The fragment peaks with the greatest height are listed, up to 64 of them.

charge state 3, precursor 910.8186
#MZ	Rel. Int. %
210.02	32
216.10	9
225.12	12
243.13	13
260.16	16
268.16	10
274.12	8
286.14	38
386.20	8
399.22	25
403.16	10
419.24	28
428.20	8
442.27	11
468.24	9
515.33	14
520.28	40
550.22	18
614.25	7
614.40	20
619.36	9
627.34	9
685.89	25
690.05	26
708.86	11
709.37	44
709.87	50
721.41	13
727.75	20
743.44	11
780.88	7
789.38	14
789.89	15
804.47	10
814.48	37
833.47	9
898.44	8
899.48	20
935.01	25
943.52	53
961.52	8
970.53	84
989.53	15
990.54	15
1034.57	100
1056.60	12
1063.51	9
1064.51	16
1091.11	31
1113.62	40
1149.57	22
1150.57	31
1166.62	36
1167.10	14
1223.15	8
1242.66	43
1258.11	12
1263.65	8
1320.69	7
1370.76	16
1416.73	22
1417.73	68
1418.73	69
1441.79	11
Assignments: 515.33 y4+, 614.40 y5+ +V, 743.44 y6+ +E, 814.48 y7+ +A, 943.52 y8+ +E, 1056.60 y9+ +I, 1113.62 y10+ +G, 1242.66 y11+ +E, 1370.76 y12+ +K, 685.89 y12++, 1441.79 y13+ +A, 721.41 y13++, 899.48 y16++ +DQL, 935.01 y17++ +A, 970.53 y18++ +A, 1034.57 y19++ +K, 1091.11 y20++ +L, 1166.62 y21++ +C(+47.98), 1223.15 y22++ +L, 286.14 b3+ +GVE, 399.22 b4+ +L, 550.22 b5+ +C(+47.98), 520.28 y9-NH3++, 833.47 y15-NH3++, 961.52 y18-H2O++, 225.12 internal EL-H2O, 243.13 internal EL, 386.20 internal KAAD, 442.27 internal LAKE
Hits:
1. GVELC(+47.98)LKAADQLAKEGIEAEVINLR	90%
Formula: C116H200N32O41S
Theoretical neutral mass: 2729.4269 Da
Error: +2.6 ppm
Matched intensity: 54%
Backbone bonds with an ion: 17 of 24
Neutral mass: 2729.434 Da
Stretches of unproven order: G1-E3, D10-L12, I22-R25

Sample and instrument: The study's record names Leishmania tarentolae and Trypanosoma cruzi cruzi. Peptides were generated by digestion with trypsin. Measured on Q Exactive.